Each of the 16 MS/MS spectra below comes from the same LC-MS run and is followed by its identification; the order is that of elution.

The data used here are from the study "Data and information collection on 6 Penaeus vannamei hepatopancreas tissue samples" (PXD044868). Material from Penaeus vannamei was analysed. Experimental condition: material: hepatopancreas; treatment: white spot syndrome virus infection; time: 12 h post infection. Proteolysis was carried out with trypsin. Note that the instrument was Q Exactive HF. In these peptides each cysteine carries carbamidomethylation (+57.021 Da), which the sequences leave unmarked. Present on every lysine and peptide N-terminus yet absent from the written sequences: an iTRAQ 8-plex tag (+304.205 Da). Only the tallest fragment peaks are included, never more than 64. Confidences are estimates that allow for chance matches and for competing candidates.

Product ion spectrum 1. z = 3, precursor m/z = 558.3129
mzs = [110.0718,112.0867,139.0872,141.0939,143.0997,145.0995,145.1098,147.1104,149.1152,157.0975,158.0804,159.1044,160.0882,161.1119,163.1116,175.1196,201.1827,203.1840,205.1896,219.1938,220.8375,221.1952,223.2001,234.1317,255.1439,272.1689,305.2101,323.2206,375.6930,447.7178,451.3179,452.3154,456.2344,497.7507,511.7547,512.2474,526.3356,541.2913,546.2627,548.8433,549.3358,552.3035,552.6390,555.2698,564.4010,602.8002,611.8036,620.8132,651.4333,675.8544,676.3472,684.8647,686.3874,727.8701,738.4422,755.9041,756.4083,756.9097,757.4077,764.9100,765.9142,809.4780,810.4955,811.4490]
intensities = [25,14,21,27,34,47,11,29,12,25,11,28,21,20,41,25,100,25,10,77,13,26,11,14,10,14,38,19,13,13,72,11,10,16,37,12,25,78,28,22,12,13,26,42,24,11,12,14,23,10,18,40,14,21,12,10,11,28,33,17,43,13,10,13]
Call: RCEGSQSLK
Reliability: firm
Modified residues: only the fixed ones
Formula: C55[13C]14H121N21[15N]2O22S
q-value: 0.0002
Protein: Putative golgin subfamily A member 4-like (C7M84_011278, A0A3R7SQ41)
Species: Penaeus vannamei
Order not shown by the fragments: R1-E3, G4-S5
Peak labels: {"y(1)": 451.3179, "b(7) 2+": 555.2698, "cleaved tag": 305.2101, "b(6) 2+": 511.7547, "b(7)-H2O 2+": 546.2627, "parent-NH3 3+": 552.6390, "y(2)": 564.4010, "y(3)": 651.4333, "Imm-R-NH3": 112.0867, "parent-H2O 3+": 552.3035, "b(5) 2+": 447.7178, "b(3) 2+": 375.6930, "b(8) 2+": 611.8036, "b(8)-H2O 2+": 602.8002}

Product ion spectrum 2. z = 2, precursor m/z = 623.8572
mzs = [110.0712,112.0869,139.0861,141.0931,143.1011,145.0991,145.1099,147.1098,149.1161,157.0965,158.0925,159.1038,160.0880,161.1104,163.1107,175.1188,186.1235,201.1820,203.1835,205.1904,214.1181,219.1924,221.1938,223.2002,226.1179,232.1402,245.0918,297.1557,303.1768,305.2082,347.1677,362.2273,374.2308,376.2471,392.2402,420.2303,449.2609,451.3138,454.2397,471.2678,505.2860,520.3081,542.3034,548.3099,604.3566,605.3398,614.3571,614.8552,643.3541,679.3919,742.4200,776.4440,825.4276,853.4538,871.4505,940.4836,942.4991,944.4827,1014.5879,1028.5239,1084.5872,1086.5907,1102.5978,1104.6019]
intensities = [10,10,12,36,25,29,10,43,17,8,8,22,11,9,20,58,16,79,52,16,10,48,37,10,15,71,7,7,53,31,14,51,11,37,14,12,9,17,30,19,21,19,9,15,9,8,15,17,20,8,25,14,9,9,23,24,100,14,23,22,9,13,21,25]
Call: AEVTAPQAR
Reliability: firm
Modified residues: only the fixed ones
Formula: C46[13C]7H91N16[15N]O17
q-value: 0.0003
Protein: Uncharacterized protein (C7M84_015110, A0A3R7LX35)
Species: Penaeus vannamei
Order not shown by the fragments: P6-A8
Peak labels: {"y(1)": 175.1188, "b(1)": 376.2471, "y(4)-NH3": 454.2397, "y(7)": 742.4200, "y(8)": 871.4505, "b(2)": 505.2860, "y(6)": 643.3541, "y(4)": 471.2678, "parent-H2O 2+": 614.8552, "b(5)": 776.4440, "Imm-R-NH3": 112.0869, "y(8)-H2O": 853.4538, "y(5)": 542.3034, "b(3)": 604.3566, "y(1)-NH3": 158.0925, "int(APQ)": 297.1557}

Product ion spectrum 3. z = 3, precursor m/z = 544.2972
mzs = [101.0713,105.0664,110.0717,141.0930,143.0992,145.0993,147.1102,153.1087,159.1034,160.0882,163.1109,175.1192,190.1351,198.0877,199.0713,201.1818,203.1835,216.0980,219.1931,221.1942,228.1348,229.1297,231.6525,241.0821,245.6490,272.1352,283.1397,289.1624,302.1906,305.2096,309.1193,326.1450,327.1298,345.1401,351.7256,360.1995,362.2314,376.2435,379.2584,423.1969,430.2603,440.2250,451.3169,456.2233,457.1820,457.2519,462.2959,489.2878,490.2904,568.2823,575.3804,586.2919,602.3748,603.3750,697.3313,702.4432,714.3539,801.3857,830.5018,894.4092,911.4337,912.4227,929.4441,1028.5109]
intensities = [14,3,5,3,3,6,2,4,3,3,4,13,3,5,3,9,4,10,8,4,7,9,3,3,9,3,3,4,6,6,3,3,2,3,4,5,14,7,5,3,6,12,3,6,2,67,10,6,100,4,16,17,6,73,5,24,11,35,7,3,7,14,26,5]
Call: GQIVQSQEPANR
Reliability: firm
Modified residues: only the fixed ones
Formula: C61[13C]7H115N22[15N]O23
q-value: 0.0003
Protein: Putative basement membrane-specific heparan sulfate proteoglycan core protein-like (C7M84_024879, A0A423TZT5)
Species: Penaeus vannamei
Order not shown by the fragments: none
Peak labels: {"b(2)": 490.2904, "b(3)": 603.3750, "y(4)": 457.2519, "y(7)": 801.3857, "y(8)": 929.4441, "b(4)": 702.4432, "y(5)": 586.2919, "a(3)": 575.3804, "b(1)": 362.2314, "Imm-Q": 101.0713, "y(8)-NH3": 912.4227, "y(1)": 175.1192, "y(4)-NH3": 440.2250, "y(6)": 714.3539, "int(QS)": 216.0980, "a(2)": 462.2959, "y(4) 2+": 229.1297, "y(8)-H2O": 911.4337, "b(5)": 830.5018, "int(VQ)": 228.1348, "y(8)-H2O 2+": 456.2233, "int(QS-H2O)": 198.0877, "y(6)-NH3": 697.3313, "y(9)": 1028.5109, "y(3)": 360.1995, "y(2)": 289.1624, "y(5)-H2O": 568.2823, "y(2)-NH3": 272.1352, "int(SQE)": 345.1401, "int(PAN)": 283.1397, "int(SQE-H2O)": 327.1298}

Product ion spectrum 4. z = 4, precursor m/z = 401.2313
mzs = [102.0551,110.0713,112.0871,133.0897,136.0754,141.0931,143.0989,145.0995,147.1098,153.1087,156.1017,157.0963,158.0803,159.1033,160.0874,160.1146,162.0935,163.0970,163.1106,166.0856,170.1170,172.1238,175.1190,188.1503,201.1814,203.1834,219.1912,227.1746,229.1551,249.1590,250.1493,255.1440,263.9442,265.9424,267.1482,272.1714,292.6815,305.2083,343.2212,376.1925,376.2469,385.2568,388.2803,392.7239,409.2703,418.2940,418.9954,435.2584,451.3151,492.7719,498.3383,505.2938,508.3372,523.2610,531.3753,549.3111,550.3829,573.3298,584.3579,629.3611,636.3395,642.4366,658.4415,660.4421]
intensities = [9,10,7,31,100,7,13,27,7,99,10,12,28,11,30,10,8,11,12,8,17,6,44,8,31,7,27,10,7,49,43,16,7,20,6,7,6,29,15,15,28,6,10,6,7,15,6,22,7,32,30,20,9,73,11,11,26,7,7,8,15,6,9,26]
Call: AEIDFKDR
Reliability: good
Modified residues: only the fixed ones
Formula: C57[13C]14H116N18[15N]2O21
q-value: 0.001
Protein: Putative filamin-A isoform X4 (C7M84_021889, A0A3R7Q393)
Species: Penaeus vannamei
Order not shown by the fragments: F5-D7
Peak labels: {"y(1)": 175.1190, "y(5) 2+": 492.7719, "cleaved tag": 305.2083, "b(1)": 376.2469, "y(4) 2+": 435.2584, "b(2)": 505.2938, "y(6) 2+": 549.3111, "Imm-E": 102.0551, "Imm-R-NH3": 112.0871}

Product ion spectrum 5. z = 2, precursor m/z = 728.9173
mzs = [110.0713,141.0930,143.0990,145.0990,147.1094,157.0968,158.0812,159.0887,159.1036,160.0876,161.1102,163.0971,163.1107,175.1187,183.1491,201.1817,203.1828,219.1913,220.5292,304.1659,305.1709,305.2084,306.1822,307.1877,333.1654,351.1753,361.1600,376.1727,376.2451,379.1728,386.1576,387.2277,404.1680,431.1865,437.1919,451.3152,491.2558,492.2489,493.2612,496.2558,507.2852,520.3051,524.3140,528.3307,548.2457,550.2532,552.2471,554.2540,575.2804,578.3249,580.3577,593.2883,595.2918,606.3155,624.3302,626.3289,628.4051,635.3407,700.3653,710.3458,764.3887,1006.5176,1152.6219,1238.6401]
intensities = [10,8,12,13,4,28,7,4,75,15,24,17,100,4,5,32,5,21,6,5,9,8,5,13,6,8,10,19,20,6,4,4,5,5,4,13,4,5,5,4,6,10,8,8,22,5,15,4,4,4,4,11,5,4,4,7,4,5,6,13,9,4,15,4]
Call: AMQELEK
Reliability: good
Modified residues: only the fixed ones
Formula: C49[13C]14H109N15[15N]2O19S
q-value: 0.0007
Order not shown by the fragments: none
Peak labels: {"b(1)": 376.2451, "y(1)": 451.3152, "b(4)": 764.3887, "cleaved tag": 305.2084, "b(2)": 507.2852, "b(3)": 635.3407, "b(6)": 1006.5176, "y(2)": 580.3577}

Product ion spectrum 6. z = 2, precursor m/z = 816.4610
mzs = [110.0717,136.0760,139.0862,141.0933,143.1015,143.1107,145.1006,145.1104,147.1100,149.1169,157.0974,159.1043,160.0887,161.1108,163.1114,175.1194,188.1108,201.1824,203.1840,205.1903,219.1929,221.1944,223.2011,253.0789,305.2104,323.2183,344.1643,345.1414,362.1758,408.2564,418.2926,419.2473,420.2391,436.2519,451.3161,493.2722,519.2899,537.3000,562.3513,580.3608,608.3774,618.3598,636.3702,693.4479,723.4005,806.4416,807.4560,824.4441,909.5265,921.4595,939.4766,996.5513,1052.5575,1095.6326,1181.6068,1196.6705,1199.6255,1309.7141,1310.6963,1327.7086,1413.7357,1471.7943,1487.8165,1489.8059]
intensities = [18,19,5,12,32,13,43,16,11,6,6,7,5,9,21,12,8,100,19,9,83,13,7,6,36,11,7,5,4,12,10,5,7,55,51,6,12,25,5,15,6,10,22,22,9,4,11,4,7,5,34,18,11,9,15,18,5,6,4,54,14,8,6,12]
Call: MTVSTDIEK
Reliability: firm
Modified residues: only the fixed ones
Formula: C56[13C]14H122N16[15N]2O23S
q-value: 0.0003
Protein: Eukaryotic translation initiation factor 5 (C7M84_013782, A0A423SV60)
Species: Penaeus vannamei
Order not shown by the fragments: none
Peak labels: {"b(1)": 436.2519, "y(1)": 451.3161, "cleaved tag": 305.2104, "b(6)": 939.4766, "b(2)": 537.3000, "b(3)": 636.3702, "y(3)": 693.4479, "y(8)": 1196.6705, "y(6)": 996.5513, "y(2)": 580.3608, "b(8)": 1181.6068, "b(2)-H2O": 519.2899, "a(1)": 408.2564, "b(7)": 1052.5575, "parent-H2O 2+": 807.4560, "b(3)-H2O": 618.3598, "y(7)": 1095.6326, "b(4)": 723.4005, "y(5)": 909.5265, "a(3)": 608.3774, "y(2)-H2O": 562.3513, "b(6)-H2O": 921.4595, "b(5)-H2O": 806.4416, "b(5)": 824.4441}

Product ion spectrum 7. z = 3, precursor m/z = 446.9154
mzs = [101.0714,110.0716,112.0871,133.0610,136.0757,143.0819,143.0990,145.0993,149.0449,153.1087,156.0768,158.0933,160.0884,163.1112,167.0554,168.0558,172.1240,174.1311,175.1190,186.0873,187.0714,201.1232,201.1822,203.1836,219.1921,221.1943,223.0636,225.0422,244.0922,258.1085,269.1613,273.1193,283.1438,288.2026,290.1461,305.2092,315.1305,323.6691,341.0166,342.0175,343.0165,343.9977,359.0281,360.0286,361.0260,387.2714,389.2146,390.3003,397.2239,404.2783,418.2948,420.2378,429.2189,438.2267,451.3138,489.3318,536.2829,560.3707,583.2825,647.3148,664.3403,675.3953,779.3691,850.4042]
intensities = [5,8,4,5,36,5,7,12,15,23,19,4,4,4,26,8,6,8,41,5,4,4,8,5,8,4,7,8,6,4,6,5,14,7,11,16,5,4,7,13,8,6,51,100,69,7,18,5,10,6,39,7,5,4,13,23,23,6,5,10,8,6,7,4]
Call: IAADQFVDR
Reliability: firm
Modified residues: only the fixed ones
Formula: C52[13C]7H95N16[15N]O18
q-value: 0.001
Protein: Spectrin alpha chain (C7M84_018870, A0A3R7LUE4)
Species: Penaeus vannamei
Order not shown by the fragments: none
Peak labels: {"y(1)": 175.1190, "b(1)": 418.2948, "b(2)": 489.3318, "y(4)": 536.2829, "y(3)": 389.2146, "y(2)": 290.1461, "y(5)-NH3": 647.3148, "y(5)": 664.3403, "y(6)": 779.3691, "b(3)": 560.3707, "b(4)": 675.3953, "a(1)": 390.3003, "int(ADQ)": 315.1305, "y(2)-NH3": 273.1193, "Imm-Q": 101.0714, "y(1)-NH3": 158.0933, "int(AAD)": 258.1085, "Imm-R-NH3": 112.0871, "y(5)-H2O 2+": 323.6691, "y(7)": 850.4042}

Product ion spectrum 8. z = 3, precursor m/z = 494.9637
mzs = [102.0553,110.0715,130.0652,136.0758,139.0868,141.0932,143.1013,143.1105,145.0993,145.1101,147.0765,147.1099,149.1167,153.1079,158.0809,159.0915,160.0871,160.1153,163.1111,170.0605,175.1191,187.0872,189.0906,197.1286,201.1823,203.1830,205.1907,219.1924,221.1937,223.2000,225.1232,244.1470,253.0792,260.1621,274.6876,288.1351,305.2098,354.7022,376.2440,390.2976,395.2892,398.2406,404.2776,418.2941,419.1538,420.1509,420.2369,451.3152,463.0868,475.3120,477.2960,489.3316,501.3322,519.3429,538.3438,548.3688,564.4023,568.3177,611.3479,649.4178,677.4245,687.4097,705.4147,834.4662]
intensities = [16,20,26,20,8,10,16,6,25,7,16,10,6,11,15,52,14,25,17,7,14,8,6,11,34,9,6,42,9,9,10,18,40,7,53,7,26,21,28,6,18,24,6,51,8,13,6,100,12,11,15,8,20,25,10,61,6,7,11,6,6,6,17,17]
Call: LTWETPK
Reliability: good
Modified residues: only the fixed ones
Formula: C55[13C]14H111N15[15N]2O18
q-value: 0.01
Order not shown by the fragments: none
Peak labels: {"y(1)": 451.3152, "y(2)": 548.3688, "y(2) 2+": 274.6876, "Imm-W": 159.0915, "b(1)": 418.2941, "cleaved tag": 305.2098, "b(2)": 519.3429, "b(2)-H2O": 501.3322, "b(3)": 705.4147, "b(4)": 834.4662, "Imm-E": 102.0553, "a(3)": 677.4245, "a(1)": 390.2976, "y(3)": 649.4178, "b(3)-H2O": 687.4097}

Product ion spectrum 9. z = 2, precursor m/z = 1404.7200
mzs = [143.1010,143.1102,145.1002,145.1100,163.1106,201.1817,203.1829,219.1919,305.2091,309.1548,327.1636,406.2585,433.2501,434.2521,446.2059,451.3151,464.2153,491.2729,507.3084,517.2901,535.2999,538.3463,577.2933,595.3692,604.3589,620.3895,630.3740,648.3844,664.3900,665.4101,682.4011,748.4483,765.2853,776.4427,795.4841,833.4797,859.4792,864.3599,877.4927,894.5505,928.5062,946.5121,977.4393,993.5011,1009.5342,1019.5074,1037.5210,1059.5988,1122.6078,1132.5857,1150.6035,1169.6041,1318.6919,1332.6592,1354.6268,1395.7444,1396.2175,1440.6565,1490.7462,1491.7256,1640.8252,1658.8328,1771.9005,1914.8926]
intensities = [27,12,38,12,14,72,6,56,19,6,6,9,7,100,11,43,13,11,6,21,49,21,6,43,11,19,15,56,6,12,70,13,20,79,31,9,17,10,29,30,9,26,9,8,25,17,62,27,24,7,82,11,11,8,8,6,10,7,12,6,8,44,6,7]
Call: ETLQTCLPAGTYCDVISGSK
Reliability: firm
Modified residues: only the fixed ones
Formula: C106[13C]14H198N30[15N]2O40S2
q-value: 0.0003
Order not shown by the fragments: P8-A9, G10-T11, C13-D14
Peak labels: {"b(1)": 434.2521, "b(7)": 1150.6035, "b(4)": 776.4427, "y(4)": 682.4011, "b(6)": 1037.5210, "b(3)": 648.3844, "b(2)": 535.2999, "y(13)": 1658.8328, "y(1)": 451.3151, "y(3)": 595.3692, "y(5)": 795.4841, "y(6)": 894.5505, "b(5)": 877.4927, "a(7)": 1122.6078, "b(2)-H2O": 517.2901, "y(2)": 538.3463, "cleaved tag": 305.2091, "a(3)": 620.3895, "b(5)-H2O": 859.4792, "b(6)-H2O": 1019.5074, "b(3)-H2O": 630.3740, "a(4)": 748.4483, "y(11)": 1490.7462, "y(8)": 1169.6041, "b(9)": 1318.6919, "parent-NH3 2+": 1396.2175, "a(1)": 406.2585, "y(9)": 1332.6592, "y(13)-H2O": 1640.8252, "b(14)": 1914.8926, "b(7)-H2O": 1132.5857, "int(PAGT)": 327.1636, "y(14)": 1771.9005, "a(2)": 507.3084, "y(4)-H2O": 664.3900}

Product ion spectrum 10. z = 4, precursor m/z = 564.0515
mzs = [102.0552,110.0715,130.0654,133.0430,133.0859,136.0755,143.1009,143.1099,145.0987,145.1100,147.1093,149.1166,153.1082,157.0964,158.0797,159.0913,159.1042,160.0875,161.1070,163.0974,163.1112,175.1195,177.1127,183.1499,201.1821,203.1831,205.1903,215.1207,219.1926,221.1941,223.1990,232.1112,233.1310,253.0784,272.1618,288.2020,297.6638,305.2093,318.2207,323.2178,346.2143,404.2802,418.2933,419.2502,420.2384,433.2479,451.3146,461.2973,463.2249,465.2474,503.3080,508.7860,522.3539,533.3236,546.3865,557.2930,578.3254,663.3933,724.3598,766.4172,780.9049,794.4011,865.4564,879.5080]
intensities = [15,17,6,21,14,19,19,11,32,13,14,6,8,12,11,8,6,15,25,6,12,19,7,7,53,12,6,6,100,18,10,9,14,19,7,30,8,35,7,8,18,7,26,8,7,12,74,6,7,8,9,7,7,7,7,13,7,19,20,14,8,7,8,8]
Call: ICVLGDQM(+15.99)HIDEAK
Reliability: firm
Modified residues: oxidation on M8
Formula: C82[13C]14H161N25[15N]2O30S2
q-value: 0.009
Protein: Ribosomal protein (C7M84_018665, A0A3R7PEP7)
Species: Penaeus vannamei
Order not shown by the fragments: V3-M8, D11-E12
Peak labels: {"y(1)": 451.3146, "cleaved tag": 305.2093, "b(1)": 418.2933, "Imm-C(cam)": 133.0430, "Imm-H": 110.0715, "Imm-E": 102.0552, "y(4)": 766.4172, "y(5)": 879.5080, "y(6) 2+": 508.7860, "y(2)": 522.3539, "b(2)": 578.3254}

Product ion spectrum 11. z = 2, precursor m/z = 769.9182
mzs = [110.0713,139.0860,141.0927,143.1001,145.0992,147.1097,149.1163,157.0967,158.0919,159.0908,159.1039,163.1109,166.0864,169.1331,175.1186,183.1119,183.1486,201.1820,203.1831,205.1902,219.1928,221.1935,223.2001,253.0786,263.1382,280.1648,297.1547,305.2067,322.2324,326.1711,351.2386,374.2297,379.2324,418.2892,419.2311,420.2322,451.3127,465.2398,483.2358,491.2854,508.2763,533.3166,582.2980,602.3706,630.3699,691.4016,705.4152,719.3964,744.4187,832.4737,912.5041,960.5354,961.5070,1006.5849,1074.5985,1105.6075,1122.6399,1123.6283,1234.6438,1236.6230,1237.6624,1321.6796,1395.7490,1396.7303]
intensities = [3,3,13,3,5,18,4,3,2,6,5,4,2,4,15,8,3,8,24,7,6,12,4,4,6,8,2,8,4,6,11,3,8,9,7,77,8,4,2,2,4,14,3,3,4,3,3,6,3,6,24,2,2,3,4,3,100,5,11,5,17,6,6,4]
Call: CIETGLWTVR
Reliability: good
Modified residues: only the fixed ones
Formula: C61[13C]7H111N18[15N]O19S
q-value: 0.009
Order not shown by the fragments: T4-V9
Peak labels: {"y(1)": 175.1186, "Imm-W": 159.0908, "y(7)": 832.4737, "b(1)": 465.2398, "y(9)": 1074.5985, "y(8)": 961.5070, "y(1)-NH3": 158.0919}

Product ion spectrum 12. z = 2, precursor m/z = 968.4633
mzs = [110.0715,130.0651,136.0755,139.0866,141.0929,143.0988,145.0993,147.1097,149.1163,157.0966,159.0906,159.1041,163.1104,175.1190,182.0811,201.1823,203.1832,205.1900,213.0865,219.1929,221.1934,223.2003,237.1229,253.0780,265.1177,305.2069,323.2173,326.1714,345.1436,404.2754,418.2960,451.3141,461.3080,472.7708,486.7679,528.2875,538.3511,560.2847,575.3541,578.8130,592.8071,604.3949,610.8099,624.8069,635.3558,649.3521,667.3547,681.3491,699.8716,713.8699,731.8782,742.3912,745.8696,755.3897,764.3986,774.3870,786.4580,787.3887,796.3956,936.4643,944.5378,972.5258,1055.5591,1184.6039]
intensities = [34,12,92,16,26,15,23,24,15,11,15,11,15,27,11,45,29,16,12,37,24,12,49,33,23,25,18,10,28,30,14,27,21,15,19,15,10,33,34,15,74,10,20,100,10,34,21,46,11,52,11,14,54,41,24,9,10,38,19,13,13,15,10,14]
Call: RNPGGWM(+15.99)ELETYY
Reliability: firm
Modified residues: oxidation on M7
Formula: C80[13C]7H126N21[15N]O26S
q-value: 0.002
Order not shown by the fragments: P3-G5
Peak labels: {"b(8) 2+": 624.8069, "Imm-Y": 136.0755, "b(10) 2+": 745.8696, "b(9) 2+": 681.3491, "b(11)-H2O 2+": 787.3887, "b(2)": 575.3541, "b(7) 2+": 560.2847, "y(2)": 345.1436, "b(1)": 461.3080, "b(11) 2+": 796.3956, "b(6) 2+": 486.7679, "Imm-W": 159.0906, "b(6)": 972.5258, "b(8)-CH4SO": 1184.6039, "a(6)": 944.5378, "parent-CH4SO 2+": 936.4643, "y(1)": 182.0811, "b(5)": 786.4580, "b(7)-CH4SO": 1055.5591}

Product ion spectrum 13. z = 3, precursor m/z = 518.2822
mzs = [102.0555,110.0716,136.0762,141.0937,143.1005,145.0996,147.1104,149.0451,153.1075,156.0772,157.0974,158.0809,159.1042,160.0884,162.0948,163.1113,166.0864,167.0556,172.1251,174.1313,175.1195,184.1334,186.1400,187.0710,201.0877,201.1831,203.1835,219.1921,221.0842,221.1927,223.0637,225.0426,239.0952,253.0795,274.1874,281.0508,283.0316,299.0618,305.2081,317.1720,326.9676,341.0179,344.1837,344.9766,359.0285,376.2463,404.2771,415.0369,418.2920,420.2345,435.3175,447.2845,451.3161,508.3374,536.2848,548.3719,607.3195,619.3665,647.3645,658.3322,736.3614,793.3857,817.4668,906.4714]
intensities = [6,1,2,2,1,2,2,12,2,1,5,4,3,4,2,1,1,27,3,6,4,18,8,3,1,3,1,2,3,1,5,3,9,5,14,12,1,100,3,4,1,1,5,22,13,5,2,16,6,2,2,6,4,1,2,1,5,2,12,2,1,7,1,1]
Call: AAAELGEAFDVR
Reliability: good
Modified residues: only the fixed ones
Formula: C61[13C]7H109N18[15N]O22
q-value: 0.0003
Protein: DUF885 domain-containing protein (C7M84_004121, A0A3R7MBE1)
Species: Penaeus vannamei
Order not shown by the fragments: A3-E4, F9-D10
Peak labels: {"y(2)": 274.1874, "b(4)": 647.3645, "y(7)": 793.3857, "b(2)": 447.2845, "Imm-E": 102.0555, "b(1)": 376.2463, "y(5)": 607.3195, "y(1)": 175.1195, "y(4)": 536.2848, "y(6)": 736.3614, "b(6)": 817.4668, "y(8)": 906.4714}

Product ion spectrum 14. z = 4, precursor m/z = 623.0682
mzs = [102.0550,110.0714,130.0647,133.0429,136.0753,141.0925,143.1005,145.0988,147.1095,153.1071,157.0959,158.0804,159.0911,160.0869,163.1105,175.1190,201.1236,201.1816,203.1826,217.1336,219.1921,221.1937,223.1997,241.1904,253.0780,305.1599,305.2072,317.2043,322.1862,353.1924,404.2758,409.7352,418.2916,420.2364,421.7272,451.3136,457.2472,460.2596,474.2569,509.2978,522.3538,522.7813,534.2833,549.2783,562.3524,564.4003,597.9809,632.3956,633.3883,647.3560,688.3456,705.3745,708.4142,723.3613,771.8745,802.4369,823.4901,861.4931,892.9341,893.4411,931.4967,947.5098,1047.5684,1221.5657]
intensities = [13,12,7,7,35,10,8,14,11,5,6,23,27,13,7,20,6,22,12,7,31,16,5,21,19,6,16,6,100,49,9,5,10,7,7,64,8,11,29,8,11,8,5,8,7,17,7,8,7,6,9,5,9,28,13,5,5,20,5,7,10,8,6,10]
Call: REDLEPFARPFEFGGDFR
Reliability: good
Modified residues: only the fixed ones
Formula: C107[13C]7H165N30[15N]O32
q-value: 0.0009
Protein: KASH domain-containing protein (C7M84_000350, A0A423TWS3)
Species: Penaeus vannamei
Order not shown by the fragments: R1-D3, F7-E12, F13-D16
Peak labels: {"y(2)": 322.1862, "b(3) 2+": 353.1924, "b(5) 2+": 474.2569, "y(12) 2+": 723.3613, "y(1)": 175.1190, "y(13) 2+": 771.8745, "Imm-E": 102.0550, "b(3)-NH3": 688.3456, "b(6) 2+": 522.7813, "b(5)": 947.5098, "a(2)": 562.3524, "b(12) 3+": 597.9809, "y(15) 2+ iso1": 893.4411, "y(2)-NH3": 305.1599, "b(4) 2+": 409.7352, "y(15) 2+": 892.9341, "b(3)": 705.3745}

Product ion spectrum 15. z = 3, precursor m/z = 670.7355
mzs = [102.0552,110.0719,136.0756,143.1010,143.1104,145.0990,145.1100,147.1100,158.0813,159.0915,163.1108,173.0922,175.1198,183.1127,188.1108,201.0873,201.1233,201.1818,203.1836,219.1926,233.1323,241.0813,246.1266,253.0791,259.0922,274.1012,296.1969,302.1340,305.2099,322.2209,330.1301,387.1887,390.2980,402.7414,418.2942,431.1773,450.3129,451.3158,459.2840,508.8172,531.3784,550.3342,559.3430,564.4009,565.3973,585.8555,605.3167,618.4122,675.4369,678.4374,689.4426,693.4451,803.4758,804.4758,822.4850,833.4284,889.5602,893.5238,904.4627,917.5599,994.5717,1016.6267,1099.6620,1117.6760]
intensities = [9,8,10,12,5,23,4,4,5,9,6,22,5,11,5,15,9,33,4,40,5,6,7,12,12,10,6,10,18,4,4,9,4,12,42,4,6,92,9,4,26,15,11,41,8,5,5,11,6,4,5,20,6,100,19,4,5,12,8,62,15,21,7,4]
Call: ILSADLVTAEELK
Reliability: firm
Modified residues: only the fixed ones
Formula: C76[13C]14H156N20[15N]2O28
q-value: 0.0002
Protein: Pyruvate dehydrogenase E1 component subunit alpha (C7M84_005496, A0A3R7SUP0)
Species: Penaeus vannamei
Order not shown by the fragments: none
Peak labels: {"b(5)": 804.4758, "y(1)": 451.3158, "b(6)": 917.5599, "b(1)": 418.2942, "y(2)": 564.4009, "b(2)": 531.3784, "int(TA)": 173.0922, "b(7)": 1016.6267, "y(3)": 693.4451, "y(4)": 822.4850, "cleaved tag": 305.2099, "y(6)": 994.5717, "int(AE)": 201.0873, "int(EE)": 259.0922, "y(5)": 893.5238, "y(4)-H2O 2+": 402.7414, "int(LS-H2O)": 183.1127, "b(3)": 618.4122, "int(TAE)": 302.1340, "int(SAD)": 274.1012, "Imm-E": 102.0552, "int(LSAD)": 387.1887, "int(LS)": 201.1233, "b(8)-H2O": 1099.6620, "int(EE-H2O)": 241.0813, "y(3)-H2O": 675.4369, "a(6)": 889.5602, "b(4)": 689.4426, "int(AEE)": 330.1301, "int(TAEE)": 431.1773, "b(8)": 1117.6760, "a(1)": 390.2980}

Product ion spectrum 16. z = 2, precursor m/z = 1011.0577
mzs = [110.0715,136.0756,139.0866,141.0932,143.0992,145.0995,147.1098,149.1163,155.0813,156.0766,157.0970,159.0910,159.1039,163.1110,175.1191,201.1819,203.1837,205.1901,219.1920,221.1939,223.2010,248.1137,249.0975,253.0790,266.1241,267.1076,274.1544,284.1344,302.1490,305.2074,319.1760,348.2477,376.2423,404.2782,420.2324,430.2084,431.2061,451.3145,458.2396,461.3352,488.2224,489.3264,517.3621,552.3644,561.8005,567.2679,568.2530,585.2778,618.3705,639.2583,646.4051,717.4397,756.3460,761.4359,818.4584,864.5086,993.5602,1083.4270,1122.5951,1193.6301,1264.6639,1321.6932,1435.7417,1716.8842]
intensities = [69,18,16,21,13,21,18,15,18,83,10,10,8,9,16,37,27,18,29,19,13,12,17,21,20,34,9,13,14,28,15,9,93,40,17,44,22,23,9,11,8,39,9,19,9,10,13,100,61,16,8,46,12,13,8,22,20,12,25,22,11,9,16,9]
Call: VLEDGLFEFDTK
Reliability: good
Modified residues: only the fixed ones
Formula: C79[13C]14H145N19[15N]2O28
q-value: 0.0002
Protein: Winged helix-turn-helix domain-containing protein (C7M84_022791, A0A3R7QYX2)
Species: Penaeus vannamei
Order not shown by the fragments: L6-D10
Peak labels: {"b(1)": 404.2782, "y(1)": 451.3145, "y(2)": 552.3644, "b(4)": 761.4359, "b(2)": 517.3621, "b(5)": 818.4584, "b(3)": 646.4051}